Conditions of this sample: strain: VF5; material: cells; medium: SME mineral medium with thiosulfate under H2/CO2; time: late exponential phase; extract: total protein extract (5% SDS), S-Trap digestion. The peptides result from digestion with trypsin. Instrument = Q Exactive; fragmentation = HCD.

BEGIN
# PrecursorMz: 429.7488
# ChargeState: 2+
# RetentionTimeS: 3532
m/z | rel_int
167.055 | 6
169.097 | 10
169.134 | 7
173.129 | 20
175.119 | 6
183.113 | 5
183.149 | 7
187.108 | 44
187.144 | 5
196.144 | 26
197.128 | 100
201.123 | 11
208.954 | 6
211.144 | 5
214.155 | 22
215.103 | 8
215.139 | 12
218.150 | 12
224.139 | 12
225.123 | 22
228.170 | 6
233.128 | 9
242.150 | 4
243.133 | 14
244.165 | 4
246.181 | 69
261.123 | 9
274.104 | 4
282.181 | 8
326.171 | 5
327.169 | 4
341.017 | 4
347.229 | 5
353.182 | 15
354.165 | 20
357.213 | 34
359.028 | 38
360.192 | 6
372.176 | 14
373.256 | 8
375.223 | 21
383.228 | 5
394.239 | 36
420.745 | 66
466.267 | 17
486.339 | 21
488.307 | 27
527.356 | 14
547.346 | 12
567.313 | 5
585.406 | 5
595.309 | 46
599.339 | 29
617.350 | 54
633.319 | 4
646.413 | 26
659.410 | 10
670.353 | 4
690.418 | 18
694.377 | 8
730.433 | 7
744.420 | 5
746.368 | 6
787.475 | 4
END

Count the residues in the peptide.
7 residues in total.

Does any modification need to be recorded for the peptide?
No modification to report.

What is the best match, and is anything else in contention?
* QIEIEVK, probability 99%

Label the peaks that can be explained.
a2 at 214.155; int(IE-CO) at 215.139; b2-H2O at 224.139; b2-NH3 at 225.123; y2-H2O at 228.170; b2 at 242.150; int(IE) at 243.133; y2 at 246.181; b3-H2O at 353.182; b3-NH3 at 354.165; y3-H2O at 357.213; int(EIE) at 372.176; y3 at 375.223; precursor-H2O²⁺ at 420.745; b4-H2O at 466.267; y4 at 488.307; b5-H2O at 595.309; y5-H2O at 599.339; y5 at 617.350; b6-H2O at 694.377; y6 at 730.433
Looks chimeric with: GDTVLVVR [z=2] - y1 at 175.119; b3 at 274.104; y3 at 373.256; y4 at 486.339; y5 at 585.406